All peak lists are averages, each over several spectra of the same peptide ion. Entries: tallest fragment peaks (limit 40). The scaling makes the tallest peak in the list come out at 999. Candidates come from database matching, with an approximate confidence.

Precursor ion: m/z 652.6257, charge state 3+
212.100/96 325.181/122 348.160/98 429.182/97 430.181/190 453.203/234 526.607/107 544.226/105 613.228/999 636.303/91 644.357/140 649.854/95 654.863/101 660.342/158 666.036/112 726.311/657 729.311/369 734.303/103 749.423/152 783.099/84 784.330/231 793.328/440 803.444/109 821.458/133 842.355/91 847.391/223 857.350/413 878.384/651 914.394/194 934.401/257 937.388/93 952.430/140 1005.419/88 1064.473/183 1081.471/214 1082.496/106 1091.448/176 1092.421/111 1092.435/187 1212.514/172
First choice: EAGLEDHISFMLC(cam)DYR [near certain, 99%]
Molecular formula: C84H126N22O28S2
Ions assigned:
212.100/96[?] 325.181/122[?] 348.160/98[?] 429.182/97[y6^2] 430.181/190[?] 453.203/234[y3] 526.607/107[?] 544.226/105[?] 613.228/999[y4] 636.303/91[?] 644.357/140[?] 649.854/95[?] 654.863/101[?] 660.342/158[?] 666.036/112[?] 726.311/657[y5] 729.311/369[?] 734.303/103[b7-H2O] 749.423/152[?] 783.099/84[?] 784.330/231[y12-H2O^2] 793.328/440[y12^2] 803.444/109[?] 821.458/133[?] 842.355/91[?] 847.391/223[b8-H2O] 857.350/413[y6] 878.384/651[y14^2] 914.394/194[?] 934.401/257[b9-H2O] 937.388/93[?] 952.430/140[b9] 1005.419/88[?] 1064.473/183[?] 1081.471/214[b10-H2O] 1082.496/106[?] 1091.448/176[y8] 1092.421/111[?] 1092.435/187[y8 M+1] 1212.514/172[b11-H2O]

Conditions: The sample analysed here came from Zea mays. Fragmented by CID.